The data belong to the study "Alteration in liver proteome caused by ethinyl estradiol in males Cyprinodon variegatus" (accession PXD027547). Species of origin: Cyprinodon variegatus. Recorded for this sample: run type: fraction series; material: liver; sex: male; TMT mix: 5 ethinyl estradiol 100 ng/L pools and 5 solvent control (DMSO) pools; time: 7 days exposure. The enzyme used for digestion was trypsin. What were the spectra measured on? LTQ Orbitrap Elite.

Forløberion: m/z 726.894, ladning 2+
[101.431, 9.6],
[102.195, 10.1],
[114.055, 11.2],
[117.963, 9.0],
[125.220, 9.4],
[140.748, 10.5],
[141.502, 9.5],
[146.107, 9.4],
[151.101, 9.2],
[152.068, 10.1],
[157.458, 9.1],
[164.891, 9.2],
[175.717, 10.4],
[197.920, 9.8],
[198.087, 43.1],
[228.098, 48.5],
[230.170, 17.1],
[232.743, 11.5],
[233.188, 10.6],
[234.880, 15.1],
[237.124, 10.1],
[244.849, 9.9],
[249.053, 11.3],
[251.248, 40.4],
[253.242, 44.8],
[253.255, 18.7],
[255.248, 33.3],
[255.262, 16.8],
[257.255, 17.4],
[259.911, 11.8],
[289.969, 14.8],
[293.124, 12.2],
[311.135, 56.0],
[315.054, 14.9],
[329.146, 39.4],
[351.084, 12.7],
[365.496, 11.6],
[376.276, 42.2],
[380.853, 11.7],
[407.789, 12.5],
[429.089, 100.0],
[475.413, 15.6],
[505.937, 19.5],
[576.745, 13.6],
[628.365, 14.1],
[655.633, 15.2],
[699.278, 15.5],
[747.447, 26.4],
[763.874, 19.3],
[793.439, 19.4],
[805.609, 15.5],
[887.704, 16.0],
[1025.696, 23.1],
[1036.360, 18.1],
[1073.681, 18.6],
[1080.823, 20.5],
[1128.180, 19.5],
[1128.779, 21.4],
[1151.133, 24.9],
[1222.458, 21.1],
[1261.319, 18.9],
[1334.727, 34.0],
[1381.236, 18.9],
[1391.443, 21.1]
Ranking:
  [+42.0106]-ANTITYEELK[+229.1629] (0.98)
Elemental formula: C62[13C]4H106N13[15N]O22 | Calculated monoisotopic mass: 1451.7711 Da | Residues whose order the peaks leave open: I4-Y6, E7-L9
Peaks accounted for:
mz,ion
114.055,b1
228.098,b2
230.170,intact tag
311.135,b3-H2O
329.146,b3
376.276,y1
747.447,y4